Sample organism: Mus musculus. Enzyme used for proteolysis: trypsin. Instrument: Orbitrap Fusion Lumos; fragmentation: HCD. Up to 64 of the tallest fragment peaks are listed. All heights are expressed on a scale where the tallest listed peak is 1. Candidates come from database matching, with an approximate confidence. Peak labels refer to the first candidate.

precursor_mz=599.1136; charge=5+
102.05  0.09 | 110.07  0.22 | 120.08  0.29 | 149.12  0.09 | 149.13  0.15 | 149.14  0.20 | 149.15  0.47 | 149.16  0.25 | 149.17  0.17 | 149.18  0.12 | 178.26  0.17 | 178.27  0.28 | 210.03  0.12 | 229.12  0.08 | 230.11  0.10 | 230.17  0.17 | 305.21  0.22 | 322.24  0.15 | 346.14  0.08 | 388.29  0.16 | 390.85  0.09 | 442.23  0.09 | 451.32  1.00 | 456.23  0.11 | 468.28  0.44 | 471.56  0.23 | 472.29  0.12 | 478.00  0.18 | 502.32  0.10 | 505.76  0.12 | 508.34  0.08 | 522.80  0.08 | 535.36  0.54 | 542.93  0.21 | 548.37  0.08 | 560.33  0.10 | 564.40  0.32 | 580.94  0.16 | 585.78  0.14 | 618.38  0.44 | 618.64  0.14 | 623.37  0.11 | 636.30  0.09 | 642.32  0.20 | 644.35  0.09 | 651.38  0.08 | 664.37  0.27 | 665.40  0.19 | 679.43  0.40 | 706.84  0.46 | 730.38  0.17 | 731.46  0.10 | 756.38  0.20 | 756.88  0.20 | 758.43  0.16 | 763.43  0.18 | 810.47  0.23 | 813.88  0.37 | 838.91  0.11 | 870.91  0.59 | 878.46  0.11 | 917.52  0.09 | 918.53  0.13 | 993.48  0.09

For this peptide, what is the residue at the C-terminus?
K, that is, lysine.

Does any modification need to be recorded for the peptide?
Yes. Present: a TMTpro tag on the N-terminus, oxidation on M4, carbamidomethylation on C8 and a TMTpro tag on K22.

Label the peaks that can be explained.
451.32: y1+, 870.91: b13++, 706.84: b10++, 679.43: y3+, 813.88: b12++, 564.40: y2+, 471.56: b10+++, 810.47: y4+, 305.21: intact tag, 110.07: immonium H, 542.93: b12+++, 756.88: b11++ 13C, 756.38: b11++, 642.32: b9++, 580.94: b13+++, 618.64: b14+++, 585.78: b8++, 505.76: b7++, 472.29: b3-H2O+, 456.23: b6++, 230.11: SAA internal, 390.85: b8+++, 102.05: immonium E, 442.23: VDNI internal, 346.14: VMD internal, 229.12: EV internal

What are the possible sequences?
- (tmtpro)-AGGM(ox)HHVC(cam)IEVDNISAAVMDLK(tmtpro) (prob. 0.99)

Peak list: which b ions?
b6, b7, b8, b9, b10, b11, b12, b13 and b14.

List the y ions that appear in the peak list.
y1, y2, y3 and y4.

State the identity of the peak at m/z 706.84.
m/z 706.84 is b10++: the first 10 residues (AGGMHHVCIE), charge 2+.

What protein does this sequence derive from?
Methylmalonyl-CoA epimerase, mitochondrial (Mcee, Q9D1I5), residues 119 to 140.